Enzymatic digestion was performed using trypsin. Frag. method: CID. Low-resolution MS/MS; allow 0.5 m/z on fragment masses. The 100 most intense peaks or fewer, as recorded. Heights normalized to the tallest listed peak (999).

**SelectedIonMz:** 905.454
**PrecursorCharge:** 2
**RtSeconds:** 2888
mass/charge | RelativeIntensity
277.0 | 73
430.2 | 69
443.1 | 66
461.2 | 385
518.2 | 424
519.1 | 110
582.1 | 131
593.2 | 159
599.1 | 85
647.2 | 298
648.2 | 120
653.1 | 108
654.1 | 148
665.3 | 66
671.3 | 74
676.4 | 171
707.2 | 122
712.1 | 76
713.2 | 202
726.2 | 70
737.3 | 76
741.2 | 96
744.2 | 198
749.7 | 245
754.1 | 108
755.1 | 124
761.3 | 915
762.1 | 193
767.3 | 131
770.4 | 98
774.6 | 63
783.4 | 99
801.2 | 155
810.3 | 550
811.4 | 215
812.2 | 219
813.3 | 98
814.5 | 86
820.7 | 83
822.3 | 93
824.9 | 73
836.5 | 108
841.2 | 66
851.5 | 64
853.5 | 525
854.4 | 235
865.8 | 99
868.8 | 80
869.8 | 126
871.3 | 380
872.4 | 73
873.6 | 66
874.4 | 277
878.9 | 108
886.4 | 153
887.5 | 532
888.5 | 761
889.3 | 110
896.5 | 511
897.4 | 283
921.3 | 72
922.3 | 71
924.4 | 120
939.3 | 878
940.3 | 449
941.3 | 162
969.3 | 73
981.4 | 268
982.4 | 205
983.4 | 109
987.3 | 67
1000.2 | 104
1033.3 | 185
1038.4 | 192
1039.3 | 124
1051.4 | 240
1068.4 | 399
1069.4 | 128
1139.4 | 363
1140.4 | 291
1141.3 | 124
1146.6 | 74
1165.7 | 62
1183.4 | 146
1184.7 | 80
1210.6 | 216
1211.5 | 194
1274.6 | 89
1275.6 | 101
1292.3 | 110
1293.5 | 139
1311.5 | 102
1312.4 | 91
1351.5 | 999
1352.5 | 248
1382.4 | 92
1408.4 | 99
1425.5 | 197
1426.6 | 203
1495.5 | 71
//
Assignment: GITINTATVEYETQNR
Est. probability: 0.99
Modified residues: none
Formula: C76H124N22O29
Monoisotopic mass: 1808.8905 Da
Matched intensity: 38%
Bonds covered: 9 of 15
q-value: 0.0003
Measured neutral mass: 1808.893 Da
Order not shown by the fragments: G1-I4, T13-R16
Matched peaks: 939.3 y7, 810.3 y6, 853.5 b9-H2O, 896.5 prec-H2O(2+), 940.3 y7 M+1, 518.2 y4, 871.3 b9, 1139.4 y9, 647.2 y5, 1140.4 y9 M+1, 854.4 b9-H2O M+1, 1210.6 y10, 811.4 y6 M+1, 1426.6 y12 M+1, 1425.5 y12, 1211.5 y10 M+1, 1038.4 y8, 1293.5 y11-H2O, 582.1 b6-H2O, 1039.3 y8 M+1, 648.2 y5 M+1, 519.1 y4 M+1, 1311.5 y11, 1275.6 b12-NH3, 1312.4 y11 M+1, 1274.6 b12-H2O, 671.3 b7, 1146.6 b11-NH3, 872.4 b9 M+1, 921.3 y7-H2O